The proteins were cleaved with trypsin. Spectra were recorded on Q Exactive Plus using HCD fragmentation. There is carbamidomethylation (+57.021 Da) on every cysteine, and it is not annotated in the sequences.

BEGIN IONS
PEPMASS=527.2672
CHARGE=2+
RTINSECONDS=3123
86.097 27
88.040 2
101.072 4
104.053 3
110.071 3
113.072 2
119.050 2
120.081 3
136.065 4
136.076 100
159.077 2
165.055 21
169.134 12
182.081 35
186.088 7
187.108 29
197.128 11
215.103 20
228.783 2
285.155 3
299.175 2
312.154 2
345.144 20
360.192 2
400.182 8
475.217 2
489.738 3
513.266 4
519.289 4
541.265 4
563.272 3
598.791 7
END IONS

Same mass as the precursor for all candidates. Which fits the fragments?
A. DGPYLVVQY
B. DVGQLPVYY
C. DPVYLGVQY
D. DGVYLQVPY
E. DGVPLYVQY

Answer: B
Match counts for b and y ions: 1 for A, 6 for B, 3 for C, 1 for D and 1 for E.

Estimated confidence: 99%
Ions assigned: y1 = 182.081 | y2 = 345.144 | y4 = 541.265 | b2 = 215.103 | b4 = 400.182 | b5 = 513.266 | a1 = 88.040 | a2 = 187.108 | internal PV-CO = 169.134 | internal GQ = 186.088 | internal PV = 197.128 | internal VGQ = 285.155 | internal PVY = 360.192 | Imm-L/I = 86.097 | Imm-Q = 101.072 | Imm-Y = 136.076